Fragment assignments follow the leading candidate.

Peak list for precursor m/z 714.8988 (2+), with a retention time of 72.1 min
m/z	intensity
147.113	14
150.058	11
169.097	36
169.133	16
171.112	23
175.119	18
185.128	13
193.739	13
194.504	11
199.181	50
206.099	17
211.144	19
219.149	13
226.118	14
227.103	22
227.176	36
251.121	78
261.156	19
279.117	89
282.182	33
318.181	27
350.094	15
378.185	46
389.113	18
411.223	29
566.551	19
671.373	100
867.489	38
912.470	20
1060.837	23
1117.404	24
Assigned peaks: y1 147.113 | y2 261.156 | y6 671.373 | y8 867.489 | b2 279.117 | b3 378.185 | a2 251.121 | internal-PA 169.097 | internal-VA 171.112 | internal-AL 185.128 | internal-LP 211.144 | internal-ALP 282.182 | internal-FVA 318.181 | internal-PALE 411.223
Best candidate: MFVALPVPALENK
Reliability: almost certain
Molecular formula: C67H109N15O17S
Theoretical neutral mass: 1427.7847 Da
Share of listed intensity explained: 62%
Bonds covered: 6 of 12
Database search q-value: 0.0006
Source protein: Prefoldin subunit 1 (MMYC01_205898, A0A175VVJ8)
Protein positions: 64-76
Protein's organism: Madurella mycetomatis
Precursor neutral mass: 1427.783 Da

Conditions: The specimen is from Madurella mycetomatis. The digesting enzyme was trypsin. The spectra come from Q Exactive, and fragmentation was by HCD.